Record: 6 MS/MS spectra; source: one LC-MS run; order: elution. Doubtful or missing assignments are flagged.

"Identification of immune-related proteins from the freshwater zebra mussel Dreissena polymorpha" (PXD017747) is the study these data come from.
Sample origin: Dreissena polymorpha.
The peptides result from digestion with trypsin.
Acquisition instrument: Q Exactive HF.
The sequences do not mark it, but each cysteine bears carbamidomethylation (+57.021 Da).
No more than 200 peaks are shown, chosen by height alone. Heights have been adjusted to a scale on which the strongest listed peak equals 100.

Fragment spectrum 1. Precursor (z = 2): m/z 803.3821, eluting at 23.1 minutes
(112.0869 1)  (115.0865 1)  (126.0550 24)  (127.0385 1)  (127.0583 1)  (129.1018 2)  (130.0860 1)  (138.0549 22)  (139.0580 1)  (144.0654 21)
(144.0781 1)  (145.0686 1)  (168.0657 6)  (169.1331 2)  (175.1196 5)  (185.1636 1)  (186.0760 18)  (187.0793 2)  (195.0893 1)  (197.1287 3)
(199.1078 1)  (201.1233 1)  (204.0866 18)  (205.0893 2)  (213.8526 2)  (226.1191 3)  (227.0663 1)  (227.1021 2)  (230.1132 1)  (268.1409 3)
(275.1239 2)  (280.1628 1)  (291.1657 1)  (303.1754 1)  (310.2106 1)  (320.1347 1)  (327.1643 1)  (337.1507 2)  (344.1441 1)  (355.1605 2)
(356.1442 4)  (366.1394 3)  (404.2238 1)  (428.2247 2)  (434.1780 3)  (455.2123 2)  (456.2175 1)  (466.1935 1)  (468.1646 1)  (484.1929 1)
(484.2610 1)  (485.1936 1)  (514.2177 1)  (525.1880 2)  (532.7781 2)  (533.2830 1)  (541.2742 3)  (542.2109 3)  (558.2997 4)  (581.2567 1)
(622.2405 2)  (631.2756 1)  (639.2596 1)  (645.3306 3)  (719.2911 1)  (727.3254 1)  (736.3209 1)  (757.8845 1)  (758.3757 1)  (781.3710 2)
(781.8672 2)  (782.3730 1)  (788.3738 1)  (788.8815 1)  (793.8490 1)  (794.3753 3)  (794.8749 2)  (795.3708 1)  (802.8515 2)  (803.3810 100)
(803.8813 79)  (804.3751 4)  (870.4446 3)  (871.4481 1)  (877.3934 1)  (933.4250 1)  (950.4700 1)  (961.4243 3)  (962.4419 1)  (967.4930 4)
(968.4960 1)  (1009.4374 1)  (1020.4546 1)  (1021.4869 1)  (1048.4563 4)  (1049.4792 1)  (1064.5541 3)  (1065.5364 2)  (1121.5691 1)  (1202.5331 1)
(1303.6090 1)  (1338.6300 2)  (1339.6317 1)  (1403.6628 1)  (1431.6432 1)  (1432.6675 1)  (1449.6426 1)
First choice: unidentified

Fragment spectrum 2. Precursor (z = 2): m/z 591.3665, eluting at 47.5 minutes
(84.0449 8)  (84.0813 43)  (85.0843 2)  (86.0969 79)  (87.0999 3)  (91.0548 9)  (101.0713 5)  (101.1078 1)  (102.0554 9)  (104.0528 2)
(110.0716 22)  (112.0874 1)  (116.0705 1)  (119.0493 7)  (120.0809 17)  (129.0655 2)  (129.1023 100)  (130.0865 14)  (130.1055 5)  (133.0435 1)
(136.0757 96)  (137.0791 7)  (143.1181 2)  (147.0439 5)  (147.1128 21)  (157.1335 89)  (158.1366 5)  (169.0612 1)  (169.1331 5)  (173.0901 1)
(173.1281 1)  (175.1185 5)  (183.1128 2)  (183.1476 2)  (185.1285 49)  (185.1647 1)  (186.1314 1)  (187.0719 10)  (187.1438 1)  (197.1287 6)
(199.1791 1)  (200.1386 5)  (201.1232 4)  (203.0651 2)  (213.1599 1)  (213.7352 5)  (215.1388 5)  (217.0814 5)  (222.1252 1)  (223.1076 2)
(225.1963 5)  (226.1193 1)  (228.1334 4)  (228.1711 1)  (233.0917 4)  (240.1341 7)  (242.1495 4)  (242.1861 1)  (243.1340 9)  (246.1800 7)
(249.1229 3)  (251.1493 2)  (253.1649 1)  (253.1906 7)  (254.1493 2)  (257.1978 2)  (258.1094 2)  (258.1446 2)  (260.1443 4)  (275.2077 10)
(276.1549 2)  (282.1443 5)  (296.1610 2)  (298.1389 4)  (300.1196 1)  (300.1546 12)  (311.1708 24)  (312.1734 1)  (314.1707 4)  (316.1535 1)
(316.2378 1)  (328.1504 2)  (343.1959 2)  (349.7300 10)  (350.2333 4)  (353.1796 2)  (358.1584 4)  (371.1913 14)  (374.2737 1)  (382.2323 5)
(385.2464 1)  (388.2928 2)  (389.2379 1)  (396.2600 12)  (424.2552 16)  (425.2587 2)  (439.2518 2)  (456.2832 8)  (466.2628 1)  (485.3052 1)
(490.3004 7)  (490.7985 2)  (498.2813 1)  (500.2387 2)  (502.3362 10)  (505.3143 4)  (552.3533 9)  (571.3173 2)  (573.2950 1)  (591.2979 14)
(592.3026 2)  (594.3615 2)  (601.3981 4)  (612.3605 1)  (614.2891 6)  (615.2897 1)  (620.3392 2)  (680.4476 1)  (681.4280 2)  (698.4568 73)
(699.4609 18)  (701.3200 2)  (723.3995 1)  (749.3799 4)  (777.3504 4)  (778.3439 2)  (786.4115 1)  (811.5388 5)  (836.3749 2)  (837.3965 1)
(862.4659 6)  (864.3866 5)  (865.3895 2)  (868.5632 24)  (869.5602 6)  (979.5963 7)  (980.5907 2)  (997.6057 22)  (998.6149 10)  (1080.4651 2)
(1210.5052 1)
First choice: no reliable match

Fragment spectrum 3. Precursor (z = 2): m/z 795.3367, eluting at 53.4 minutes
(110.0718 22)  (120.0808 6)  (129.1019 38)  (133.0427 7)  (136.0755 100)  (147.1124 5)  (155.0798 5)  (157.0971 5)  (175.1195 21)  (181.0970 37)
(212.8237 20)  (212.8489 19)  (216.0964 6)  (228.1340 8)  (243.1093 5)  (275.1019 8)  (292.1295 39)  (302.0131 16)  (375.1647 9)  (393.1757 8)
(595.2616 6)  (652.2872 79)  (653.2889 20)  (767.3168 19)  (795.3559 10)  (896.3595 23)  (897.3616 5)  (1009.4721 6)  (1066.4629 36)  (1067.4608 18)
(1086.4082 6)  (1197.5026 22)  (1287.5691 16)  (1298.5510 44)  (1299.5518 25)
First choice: unassigned

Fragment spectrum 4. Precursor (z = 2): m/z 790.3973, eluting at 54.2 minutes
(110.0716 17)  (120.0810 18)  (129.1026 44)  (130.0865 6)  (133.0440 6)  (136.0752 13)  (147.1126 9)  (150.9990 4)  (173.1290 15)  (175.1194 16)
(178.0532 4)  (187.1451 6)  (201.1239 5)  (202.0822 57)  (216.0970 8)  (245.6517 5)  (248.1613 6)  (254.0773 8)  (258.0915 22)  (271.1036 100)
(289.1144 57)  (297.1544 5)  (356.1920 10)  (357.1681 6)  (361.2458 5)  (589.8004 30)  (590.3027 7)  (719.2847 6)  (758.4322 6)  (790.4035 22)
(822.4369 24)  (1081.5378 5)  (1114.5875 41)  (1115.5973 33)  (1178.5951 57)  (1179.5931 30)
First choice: not identified

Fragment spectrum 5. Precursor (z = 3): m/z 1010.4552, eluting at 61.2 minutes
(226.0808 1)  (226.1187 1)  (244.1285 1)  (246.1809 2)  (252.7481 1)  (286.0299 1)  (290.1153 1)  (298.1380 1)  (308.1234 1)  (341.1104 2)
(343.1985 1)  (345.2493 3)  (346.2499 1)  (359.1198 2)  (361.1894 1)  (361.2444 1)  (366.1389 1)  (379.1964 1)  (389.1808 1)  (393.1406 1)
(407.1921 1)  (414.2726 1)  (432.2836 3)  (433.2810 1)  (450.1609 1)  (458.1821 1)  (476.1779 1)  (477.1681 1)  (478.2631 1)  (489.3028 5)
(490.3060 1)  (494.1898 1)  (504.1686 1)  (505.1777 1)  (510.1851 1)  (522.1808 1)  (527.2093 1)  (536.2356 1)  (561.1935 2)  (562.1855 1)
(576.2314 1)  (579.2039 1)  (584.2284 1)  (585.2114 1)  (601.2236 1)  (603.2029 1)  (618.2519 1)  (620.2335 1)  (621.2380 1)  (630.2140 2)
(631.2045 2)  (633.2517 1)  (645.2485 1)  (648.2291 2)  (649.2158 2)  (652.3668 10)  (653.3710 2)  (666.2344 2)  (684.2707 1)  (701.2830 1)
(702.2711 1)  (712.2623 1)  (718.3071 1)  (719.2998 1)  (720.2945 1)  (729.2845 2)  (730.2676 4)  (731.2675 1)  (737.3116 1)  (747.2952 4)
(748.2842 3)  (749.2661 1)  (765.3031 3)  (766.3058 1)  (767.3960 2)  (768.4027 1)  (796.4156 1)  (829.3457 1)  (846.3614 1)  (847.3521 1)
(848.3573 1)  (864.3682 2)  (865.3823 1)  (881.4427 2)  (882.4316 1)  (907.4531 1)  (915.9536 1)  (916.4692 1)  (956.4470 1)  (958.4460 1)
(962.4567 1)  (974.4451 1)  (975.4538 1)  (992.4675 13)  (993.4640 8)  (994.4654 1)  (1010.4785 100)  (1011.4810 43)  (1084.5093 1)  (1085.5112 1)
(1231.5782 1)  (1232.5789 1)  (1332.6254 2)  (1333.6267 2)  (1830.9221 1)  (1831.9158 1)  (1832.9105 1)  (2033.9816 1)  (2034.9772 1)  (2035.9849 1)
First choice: unknown

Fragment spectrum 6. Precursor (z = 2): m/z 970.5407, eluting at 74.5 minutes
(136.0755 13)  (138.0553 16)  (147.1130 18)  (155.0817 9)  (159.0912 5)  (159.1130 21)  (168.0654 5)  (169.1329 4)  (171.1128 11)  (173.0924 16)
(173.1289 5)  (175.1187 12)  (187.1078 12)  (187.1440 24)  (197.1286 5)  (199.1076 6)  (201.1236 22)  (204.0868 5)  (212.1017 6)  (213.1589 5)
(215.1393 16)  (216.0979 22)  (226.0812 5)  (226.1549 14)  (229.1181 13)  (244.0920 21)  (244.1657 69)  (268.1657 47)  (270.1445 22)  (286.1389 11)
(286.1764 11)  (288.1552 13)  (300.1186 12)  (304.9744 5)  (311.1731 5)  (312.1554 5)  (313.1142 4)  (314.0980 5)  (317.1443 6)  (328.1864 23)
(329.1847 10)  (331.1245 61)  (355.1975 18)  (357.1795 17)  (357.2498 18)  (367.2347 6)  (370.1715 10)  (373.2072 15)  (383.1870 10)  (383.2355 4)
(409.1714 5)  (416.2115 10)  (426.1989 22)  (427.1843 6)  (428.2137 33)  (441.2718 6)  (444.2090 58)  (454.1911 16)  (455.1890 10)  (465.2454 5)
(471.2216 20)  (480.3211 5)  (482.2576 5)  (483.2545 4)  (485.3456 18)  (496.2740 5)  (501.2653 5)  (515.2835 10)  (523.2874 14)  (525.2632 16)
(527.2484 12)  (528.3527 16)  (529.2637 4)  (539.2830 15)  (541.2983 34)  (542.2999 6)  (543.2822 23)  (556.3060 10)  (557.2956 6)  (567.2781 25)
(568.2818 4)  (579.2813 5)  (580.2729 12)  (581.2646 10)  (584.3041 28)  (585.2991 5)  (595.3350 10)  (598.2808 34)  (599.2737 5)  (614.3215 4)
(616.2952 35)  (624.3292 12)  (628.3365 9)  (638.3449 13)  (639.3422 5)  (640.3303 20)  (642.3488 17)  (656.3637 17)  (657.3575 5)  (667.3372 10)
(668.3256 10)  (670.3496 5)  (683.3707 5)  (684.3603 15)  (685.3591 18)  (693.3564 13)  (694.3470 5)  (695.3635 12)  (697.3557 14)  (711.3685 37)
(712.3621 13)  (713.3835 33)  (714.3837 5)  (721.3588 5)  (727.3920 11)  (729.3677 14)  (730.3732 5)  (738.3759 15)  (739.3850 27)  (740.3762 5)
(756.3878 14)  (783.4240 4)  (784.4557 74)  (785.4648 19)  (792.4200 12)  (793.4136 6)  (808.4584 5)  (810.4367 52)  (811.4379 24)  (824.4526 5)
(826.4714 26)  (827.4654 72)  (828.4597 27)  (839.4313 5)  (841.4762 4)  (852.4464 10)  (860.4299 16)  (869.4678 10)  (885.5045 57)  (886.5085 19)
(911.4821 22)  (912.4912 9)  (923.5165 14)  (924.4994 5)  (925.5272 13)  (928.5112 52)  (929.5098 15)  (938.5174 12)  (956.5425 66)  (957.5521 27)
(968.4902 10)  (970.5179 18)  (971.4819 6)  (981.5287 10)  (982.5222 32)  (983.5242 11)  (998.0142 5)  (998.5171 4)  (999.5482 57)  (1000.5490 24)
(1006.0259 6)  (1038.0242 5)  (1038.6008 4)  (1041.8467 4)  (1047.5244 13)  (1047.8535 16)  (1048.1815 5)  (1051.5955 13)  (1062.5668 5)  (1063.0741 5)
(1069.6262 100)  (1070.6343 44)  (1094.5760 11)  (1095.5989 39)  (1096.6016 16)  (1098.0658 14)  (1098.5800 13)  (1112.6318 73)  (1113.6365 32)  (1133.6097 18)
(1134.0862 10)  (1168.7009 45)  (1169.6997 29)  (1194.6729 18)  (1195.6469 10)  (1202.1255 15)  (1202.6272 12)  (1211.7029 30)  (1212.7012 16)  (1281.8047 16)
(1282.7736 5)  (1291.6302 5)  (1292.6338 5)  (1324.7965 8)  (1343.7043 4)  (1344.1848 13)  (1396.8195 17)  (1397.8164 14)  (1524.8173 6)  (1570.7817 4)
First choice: none found